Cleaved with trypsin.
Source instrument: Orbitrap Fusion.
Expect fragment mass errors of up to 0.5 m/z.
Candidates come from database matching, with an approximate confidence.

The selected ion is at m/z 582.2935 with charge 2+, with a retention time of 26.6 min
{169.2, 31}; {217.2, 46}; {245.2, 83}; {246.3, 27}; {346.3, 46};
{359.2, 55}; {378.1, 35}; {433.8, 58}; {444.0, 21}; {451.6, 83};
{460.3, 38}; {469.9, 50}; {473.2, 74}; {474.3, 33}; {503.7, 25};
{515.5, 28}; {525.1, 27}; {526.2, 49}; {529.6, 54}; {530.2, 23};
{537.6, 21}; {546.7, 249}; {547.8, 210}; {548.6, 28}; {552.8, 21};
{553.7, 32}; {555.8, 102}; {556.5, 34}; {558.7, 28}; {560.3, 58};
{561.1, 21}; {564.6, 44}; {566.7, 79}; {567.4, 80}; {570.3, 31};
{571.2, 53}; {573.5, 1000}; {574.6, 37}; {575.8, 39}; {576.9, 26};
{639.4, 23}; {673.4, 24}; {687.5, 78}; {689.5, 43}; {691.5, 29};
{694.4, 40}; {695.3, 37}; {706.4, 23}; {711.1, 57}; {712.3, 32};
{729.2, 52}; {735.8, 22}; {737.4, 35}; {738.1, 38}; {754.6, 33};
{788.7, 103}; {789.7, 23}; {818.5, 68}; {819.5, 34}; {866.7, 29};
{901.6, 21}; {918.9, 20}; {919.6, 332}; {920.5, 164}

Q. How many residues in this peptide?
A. 10 amino acid residues.

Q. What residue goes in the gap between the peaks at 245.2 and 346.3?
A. Observed 101.1, residue mass 101.0, matched to threonine (T).

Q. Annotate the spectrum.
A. a2 = 217.2 | b2 = 245.2 | b3 = 346.3 | y3 = 359.2 | y8-H2O^2+ = 451.6 | y4 = 473.2 | y4 isotope = 474.3 | b5-H2O = 560.3 | parent-H2O^2+ = 573.5 | b6-H2O = 673.4 | y6 = 687.5 | b6 = 691.5 | y7 = 818.5 | y7 isotope = 819.5 | y8-H2O = 901.6 | y8 = 919.6 | y8 isotope = 920.5

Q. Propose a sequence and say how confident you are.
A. IMTMTINPDK
Estimated confidence: high